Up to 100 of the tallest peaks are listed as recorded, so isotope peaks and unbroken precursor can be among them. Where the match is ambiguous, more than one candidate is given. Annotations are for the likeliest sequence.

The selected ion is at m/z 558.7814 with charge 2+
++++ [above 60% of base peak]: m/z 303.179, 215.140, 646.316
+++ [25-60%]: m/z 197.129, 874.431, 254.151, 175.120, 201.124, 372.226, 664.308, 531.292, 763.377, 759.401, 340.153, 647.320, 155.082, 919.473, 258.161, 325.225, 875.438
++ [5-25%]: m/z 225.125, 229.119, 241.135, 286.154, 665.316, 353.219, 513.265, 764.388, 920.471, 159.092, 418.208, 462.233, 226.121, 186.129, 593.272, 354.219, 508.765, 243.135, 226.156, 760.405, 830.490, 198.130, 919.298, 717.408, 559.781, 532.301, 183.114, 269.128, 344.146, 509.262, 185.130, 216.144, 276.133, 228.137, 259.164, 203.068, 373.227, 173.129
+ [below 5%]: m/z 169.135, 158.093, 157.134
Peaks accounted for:
* 158.093 = y1-NH3
* 175.120 = y1
* 201.124 = int LD-CO
* 215.140 = a2
* 216.144 = a2 isotope
* 225.125 = b2-H2O
* 229.119 = int LD
* 243.135 = b2
* 286.154 = y2-NH3
* 303.179 = y2
* 340.153 = b3-H2O
* 344.146 = int DLD
* 418.208 = y3
* 531.292 = y4
* 532.301 = y4 isotope
* 646.316 = y5
* 647.320 = y5 isotope
* 759.401 = y6
* 760.405 = y6 isotope
* 874.431 = y7
* 875.438 = y7 isotope
Sequences that fit:
#1 ELDLDLDQR - near certain
Modifications: none
Calculated monoisotopic mass: 1115.5459 Da
Precursor error: +2.1 ppm
Matched intensity: 52%
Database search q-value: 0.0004
From protein: Glutamate synthase (gltD, B8C4A8)
Protein positions: 380-388

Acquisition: Sample conditions: organism: Thalassiosira pseudonana; strain: CCMP1335; material: whole cells; treatment: cobalt added (no zinc); time: log phase; medium: EDTA-buffered trace metal seawater medium. The digest was prepared with trypsin. Spectra from Q Exactive.